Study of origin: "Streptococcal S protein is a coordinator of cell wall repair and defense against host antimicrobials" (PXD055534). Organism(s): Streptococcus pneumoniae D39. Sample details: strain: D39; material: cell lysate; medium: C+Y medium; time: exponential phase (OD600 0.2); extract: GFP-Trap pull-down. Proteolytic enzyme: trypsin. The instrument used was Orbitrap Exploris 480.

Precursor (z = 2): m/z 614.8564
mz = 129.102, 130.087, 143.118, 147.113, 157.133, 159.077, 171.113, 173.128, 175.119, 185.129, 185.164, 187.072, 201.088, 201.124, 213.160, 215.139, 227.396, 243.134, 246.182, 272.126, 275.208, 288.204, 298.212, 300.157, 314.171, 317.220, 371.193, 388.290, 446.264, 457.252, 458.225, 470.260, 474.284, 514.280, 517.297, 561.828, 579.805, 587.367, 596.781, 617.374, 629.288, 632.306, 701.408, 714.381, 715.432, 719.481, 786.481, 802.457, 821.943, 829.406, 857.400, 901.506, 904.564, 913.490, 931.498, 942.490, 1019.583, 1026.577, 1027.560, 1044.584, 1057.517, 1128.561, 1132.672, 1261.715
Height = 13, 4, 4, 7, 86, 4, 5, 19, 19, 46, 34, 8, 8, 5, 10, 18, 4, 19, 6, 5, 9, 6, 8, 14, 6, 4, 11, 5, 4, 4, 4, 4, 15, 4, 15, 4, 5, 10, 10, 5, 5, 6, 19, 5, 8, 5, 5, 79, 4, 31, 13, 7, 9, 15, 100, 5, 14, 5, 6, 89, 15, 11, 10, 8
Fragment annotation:
| m/z | ion |
|---|---|
| 175.119 | y_1 |
| 288.204 | y_2 |
| 474.284 | y_3 |
| 587.367 | y_4 |
| 701.408 | y_5 |
| 802.457 | y_6 |
| 931.498 | y_7 |
| 1044.584 | y_8 |
| 185.129 | b_2 |
| 298.212 | b_3 |
| 457.252 | y_3-NH3 |
| 913.490 | y_7-H2O |
| 1026.577 | y_8-H2O |
| 1027.560 | y_8-NH3 |
| 514.280 | y_8-NH3^2 |
| 157.133 | a_2 |
| 215.139 | IE-CO internal |
| 243.134 | IE internal |
| 458.225 | IETN internal |
Proposed peptide: AIIETNLWLR, probability 99%
PTMs: none | Elemental formula: C57H93N15O15 | Calculated mass: 1227.6976 Da | Error: +0.6 ppm | Bond coverage: 8 of 9 | From protein: RNA methylase family protein UPF0020, putative (SPD_0341, A0A0H2ZS09) | Location: 45-54 | Observed mass: 1227.698 Da | Order not shown by the fragments: A1-I2